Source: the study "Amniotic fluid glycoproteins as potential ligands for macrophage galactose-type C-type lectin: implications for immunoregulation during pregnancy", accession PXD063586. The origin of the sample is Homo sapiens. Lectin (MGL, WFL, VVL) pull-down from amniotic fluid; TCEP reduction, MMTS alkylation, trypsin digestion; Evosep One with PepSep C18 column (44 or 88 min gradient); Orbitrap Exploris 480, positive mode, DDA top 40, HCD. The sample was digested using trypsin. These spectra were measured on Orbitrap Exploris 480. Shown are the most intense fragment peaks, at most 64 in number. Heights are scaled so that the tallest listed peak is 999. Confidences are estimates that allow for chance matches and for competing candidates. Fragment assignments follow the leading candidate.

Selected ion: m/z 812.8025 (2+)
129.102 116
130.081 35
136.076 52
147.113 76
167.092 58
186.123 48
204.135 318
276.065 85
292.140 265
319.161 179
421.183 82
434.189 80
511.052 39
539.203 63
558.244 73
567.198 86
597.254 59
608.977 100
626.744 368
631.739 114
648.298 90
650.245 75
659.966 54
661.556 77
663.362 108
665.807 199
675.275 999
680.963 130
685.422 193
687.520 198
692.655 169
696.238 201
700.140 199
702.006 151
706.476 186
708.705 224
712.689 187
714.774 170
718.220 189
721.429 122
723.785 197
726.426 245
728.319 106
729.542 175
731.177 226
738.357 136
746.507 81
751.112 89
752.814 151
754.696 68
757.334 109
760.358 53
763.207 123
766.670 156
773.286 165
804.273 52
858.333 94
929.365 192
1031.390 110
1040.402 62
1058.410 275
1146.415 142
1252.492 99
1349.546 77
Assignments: y1 +K at 147.113; y2 +G at 204.135; y3 +D at 319.161; y4 +D at 434.189; y5 +Y at 597.254; y7 +TC(cam) at 858.333; y8 +A at 929.365; y9 +E at 1058.410; y10 +H(cam) at 1252.492; y10 2+ at 626.744; y11 +P at 1349.546; y11 2+ at 675.275; b2 +C(cam)D at 276.065; b4 +PH(cam) at 567.198; b5 +E at 696.238; y1-H2O at 129.102; y2-H2O at 186.123; y9-H2O at 1040.402; y12-H2O 2+ at 723.785; a4 at 539.203; internal PH(cam)E at 421.183; imm(Y) at 136.076
Plausible peptides: {"C(cam)DPH(cam)EATC(cam)YDDGK": "90%"}
Modifications: carbamidomethylation on C1, carbamidomethylation on H4 and carbamidomethylation on C8
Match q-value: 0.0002
Neutral mass: 1623.590 Da